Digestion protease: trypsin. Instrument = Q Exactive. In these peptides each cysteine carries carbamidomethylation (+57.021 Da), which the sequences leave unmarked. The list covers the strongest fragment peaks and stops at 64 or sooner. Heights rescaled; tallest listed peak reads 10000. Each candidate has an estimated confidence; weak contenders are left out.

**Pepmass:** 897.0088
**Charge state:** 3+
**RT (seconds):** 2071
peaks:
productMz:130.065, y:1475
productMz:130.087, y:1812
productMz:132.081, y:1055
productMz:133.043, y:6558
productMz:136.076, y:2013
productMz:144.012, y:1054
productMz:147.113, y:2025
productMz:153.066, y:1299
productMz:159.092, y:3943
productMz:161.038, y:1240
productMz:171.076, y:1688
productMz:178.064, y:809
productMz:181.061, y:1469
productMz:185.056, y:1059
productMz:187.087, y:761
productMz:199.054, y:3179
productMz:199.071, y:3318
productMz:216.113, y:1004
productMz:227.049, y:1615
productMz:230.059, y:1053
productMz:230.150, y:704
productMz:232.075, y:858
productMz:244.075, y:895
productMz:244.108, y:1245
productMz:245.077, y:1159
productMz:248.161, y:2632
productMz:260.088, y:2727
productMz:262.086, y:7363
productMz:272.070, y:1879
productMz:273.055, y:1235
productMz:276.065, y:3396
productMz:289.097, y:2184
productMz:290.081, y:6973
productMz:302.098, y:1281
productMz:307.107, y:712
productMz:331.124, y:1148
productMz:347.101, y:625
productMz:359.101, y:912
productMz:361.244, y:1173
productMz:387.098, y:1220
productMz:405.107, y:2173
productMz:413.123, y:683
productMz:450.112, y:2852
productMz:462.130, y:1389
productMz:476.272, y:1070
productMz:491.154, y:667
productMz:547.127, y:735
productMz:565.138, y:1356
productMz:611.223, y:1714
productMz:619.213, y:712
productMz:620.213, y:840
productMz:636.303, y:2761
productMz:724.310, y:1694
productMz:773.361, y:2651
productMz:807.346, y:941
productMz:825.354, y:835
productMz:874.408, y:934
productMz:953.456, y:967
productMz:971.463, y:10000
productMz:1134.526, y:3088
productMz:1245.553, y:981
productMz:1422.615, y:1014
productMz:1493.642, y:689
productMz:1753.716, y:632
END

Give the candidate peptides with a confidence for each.
1) CECDEGWSGDACQYPTHCDLTK (99%)

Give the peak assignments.
147.113 [y1], 248.161 [y2], 361.244 [y3], 476.272 [y4], 636.303 [y5], 773.361 [y6], 874.408 [y7], 971.463 [y8], 1134.526 [y9], 1422.615 [y11], 1493.642 [y12], 290.081 [b2], 450.112 [b3], 565.138 [b4], 130.087 [y1-NH3], 230.150 [y2-H2O], 953.456 [y8-H2O], 1245.553 [y10-NH3], 272.070 [b2-H2O], 547.127 [b4-H2O], 133.043 [a1], 262.086 [a2], 216.113 [internal GW-CO], 232.075 [internal AC], 244.108 [internal GW], 245.077 [internal DE], 260.088 [internal SGD], 276.065 [internal CD], 289.097 [internal CQ], 302.098 [internal DEG], 331.124 [internal SGDA], 347.101 [internal DAC], 387.098 [internal ECD-H2O], 405.107 [internal ECD], 413.123 [internal HCD], 462.130 [internal CDEG], 611.223 [internal PTHCD], 724.310 [internal PTHCDL], 136.076 [immonium Y], 159.092 [immonium W]

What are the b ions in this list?
b2, b3 and b4.